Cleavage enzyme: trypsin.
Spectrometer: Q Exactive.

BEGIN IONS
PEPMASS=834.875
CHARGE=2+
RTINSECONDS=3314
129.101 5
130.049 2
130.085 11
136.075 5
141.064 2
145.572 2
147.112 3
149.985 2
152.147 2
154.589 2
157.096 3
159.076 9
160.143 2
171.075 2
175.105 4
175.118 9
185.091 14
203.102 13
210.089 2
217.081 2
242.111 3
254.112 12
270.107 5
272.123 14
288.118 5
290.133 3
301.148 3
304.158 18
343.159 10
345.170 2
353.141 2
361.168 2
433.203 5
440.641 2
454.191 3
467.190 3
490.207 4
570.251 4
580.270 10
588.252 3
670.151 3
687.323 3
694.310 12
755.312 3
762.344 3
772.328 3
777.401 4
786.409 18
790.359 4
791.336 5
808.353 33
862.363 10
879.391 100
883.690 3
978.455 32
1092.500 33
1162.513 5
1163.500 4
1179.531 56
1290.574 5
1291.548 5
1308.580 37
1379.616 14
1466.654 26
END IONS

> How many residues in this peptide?
15 amino acid residues.

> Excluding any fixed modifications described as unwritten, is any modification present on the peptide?
No, none.

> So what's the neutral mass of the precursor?
Evaluating 2 × (m/z − 1.00728) gives 1667.735 Da.

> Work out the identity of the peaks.
175.118 (y(1)), 304.158 (y(2)), 433.203 (y(3)), 580.270 (y(4)), 694.310 (y(5)), 808.353 (y(6)), 879.391 (y(7)), 978.455 (y(8)), 1092.500 (y(9)), 1179.531 (y(10)), 1308.580 (y(11)), 1379.616 (y(12)), 1466.654 (y(13)), 203.102 (b(2)), 290.133 (b(3)), 361.168 (b(4)), 490.207 (b(5)), 790.359 (b(8)), 791.336 (y(6)-NH3), 862.363 (y(7)-NH3), 1162.513 (y(10)-NH3), 1290.574 (y(11)-H2O), 1291.548 (y(11)-NH3), 185.091 (b(2)-H2O), 272.123 (b(3)-H2O), 343.159 (b(4)-H2O), 175.105 (a(2)), 141.064 (internal-SA-H2O), 159.076 (internal-SA), 217.081 (internal-ES), 270.107 (internal-SAE-H2O), 288.118 (internal-SAE), 301.148 (internal-SNV)

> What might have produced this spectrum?
#1 TTSAESNVANNFEER, 0.99

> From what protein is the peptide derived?
SLC39A13 (MEDL_54122, A0A8S3U804), residues 42 to 56.

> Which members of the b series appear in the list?
b2, b3, b4, b5 and b8.